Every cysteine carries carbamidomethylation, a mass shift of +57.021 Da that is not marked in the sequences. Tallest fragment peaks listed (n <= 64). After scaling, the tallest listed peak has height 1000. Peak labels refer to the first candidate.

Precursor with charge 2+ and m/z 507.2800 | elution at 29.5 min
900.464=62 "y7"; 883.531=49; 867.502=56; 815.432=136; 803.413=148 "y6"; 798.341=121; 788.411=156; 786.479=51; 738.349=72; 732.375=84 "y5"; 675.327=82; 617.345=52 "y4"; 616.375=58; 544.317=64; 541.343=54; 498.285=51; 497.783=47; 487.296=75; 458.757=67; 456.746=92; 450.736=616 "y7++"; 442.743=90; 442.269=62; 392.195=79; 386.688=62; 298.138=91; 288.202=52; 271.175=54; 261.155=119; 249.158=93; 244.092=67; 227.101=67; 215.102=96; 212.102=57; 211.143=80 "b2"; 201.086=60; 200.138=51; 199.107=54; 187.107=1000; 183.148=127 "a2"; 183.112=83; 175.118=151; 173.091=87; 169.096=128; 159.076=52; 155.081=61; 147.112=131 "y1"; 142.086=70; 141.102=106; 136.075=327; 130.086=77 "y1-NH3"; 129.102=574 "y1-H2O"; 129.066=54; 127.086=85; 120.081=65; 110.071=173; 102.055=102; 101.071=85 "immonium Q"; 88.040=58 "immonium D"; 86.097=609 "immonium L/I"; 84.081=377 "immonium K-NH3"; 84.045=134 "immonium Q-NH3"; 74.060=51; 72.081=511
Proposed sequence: LPADQWRK, probability 99%
Calculated mass: 1012.5454 Da | Precursor error: +0.0 ppm | Bond coverage: 5 of 7 | Neutral mass: 1012.545 Da | Order taken from the database: Q5-R7

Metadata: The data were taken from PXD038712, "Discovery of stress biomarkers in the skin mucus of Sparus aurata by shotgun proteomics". Taxon: Sparus aurata. Sample conditions: material: skin mucus; treatment: hypoxia. The proteins were cleaved with trypsin. The mass spectrometer used for acquisition was Q Exactive.